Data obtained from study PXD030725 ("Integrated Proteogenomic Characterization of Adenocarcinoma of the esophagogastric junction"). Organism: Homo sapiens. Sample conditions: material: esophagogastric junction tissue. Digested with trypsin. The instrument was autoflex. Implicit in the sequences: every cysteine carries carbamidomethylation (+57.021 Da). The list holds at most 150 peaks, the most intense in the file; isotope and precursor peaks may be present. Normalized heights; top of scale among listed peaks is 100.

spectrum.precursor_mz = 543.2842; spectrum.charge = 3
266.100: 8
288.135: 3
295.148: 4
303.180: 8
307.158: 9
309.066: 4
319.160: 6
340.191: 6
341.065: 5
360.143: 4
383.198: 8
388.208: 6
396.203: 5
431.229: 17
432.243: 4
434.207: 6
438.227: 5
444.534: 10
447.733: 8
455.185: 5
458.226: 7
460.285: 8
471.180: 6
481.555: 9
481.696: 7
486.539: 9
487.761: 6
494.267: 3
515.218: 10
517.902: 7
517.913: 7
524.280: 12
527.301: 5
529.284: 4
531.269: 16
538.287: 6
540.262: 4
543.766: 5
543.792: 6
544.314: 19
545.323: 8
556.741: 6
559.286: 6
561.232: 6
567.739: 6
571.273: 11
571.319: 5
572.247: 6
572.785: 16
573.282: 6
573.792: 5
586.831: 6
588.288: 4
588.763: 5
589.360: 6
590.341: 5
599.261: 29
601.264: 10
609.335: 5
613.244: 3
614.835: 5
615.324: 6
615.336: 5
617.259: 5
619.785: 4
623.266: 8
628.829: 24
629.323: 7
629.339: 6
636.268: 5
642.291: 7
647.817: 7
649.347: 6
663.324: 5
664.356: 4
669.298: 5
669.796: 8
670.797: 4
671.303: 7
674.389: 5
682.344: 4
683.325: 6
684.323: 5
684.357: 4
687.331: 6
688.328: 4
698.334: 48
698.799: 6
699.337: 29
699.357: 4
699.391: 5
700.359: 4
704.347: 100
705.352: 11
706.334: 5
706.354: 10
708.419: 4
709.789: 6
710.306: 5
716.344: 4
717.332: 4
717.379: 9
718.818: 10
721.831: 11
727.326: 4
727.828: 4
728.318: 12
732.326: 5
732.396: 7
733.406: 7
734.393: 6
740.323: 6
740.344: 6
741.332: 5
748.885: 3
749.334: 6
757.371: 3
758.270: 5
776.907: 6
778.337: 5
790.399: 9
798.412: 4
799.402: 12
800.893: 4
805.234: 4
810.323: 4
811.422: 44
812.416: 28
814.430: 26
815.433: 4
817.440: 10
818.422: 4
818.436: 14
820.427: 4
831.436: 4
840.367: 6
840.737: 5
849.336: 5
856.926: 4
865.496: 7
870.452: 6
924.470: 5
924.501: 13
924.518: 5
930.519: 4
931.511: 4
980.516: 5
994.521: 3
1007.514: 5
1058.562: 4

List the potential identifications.
1. KPEDEVLICIQQR, probability 99%

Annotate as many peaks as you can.
303.180 y2, 431.229 y3, 527.301 y4-NH3, 571.273 a5, 599.261 b5, 628.829 y10-NH3 2+, 683.325 int(PEDEVL), 687.331 y5-NH3, 688.328 y5-NH3 iso1, 698.334 b6, 699.337 b6 iso1, 704.347 y5, 705.352 y5 iso1, 706.354 y5 iso2, 811.422 b7, 814.430 p 2+, 817.440 y6, 924.501 b8, 930.519 y7